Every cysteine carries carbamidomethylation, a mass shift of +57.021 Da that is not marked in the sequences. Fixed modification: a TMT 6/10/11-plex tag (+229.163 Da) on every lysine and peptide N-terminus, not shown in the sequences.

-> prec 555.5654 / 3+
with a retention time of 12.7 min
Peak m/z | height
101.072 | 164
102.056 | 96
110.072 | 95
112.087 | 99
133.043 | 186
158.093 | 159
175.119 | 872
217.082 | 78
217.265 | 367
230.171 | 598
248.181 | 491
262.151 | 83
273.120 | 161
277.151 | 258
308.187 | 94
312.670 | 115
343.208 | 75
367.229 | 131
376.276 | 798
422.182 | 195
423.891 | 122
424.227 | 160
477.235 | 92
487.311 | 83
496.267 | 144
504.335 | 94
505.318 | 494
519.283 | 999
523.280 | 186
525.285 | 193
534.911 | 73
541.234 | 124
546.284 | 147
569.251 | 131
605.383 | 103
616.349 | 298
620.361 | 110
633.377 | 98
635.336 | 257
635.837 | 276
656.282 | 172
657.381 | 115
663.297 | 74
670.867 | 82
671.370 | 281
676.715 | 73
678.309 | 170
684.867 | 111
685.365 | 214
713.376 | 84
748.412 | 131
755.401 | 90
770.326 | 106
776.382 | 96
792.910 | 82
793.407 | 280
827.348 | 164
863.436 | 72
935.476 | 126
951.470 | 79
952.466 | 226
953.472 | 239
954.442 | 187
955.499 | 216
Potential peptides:
1) SCSNCGNSFCSR | 0.99
Modified residues: only the fixed ones; Molecular formula: C60[13C]4H102N21[15N]O24S3; Explained intensity: 24%; Backbone bonds with an ion: 9 of 11; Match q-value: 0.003; Protein: Protrudin (Zfyve27, Q6P7B7); Position in protein: 358-369; Protein's organism: Rattus norvegicus
Fragment ions: y1 = 175.119, tag ion = 230.171, y3 = 422.182, immonium C(cam) = 133.043, y5 = 656.282, b4 = 678.309, y7 = 827.348, y1-NH3 = 158.093, y4 = 569.251, y6 = 770.326, immonium R-NH3 = 112.087, b2 = 477.235, y2 = 262.151

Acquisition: Sample: Rattus norvegicus. Recorded for this sample: material: adenohypophysis; multiplexed conditions: negative control and GnRH (gonadorelin) treated. Peptides were generated by digestion with trypsin. Recorded with HCD fragmentation (instrument: Q Exactive HF).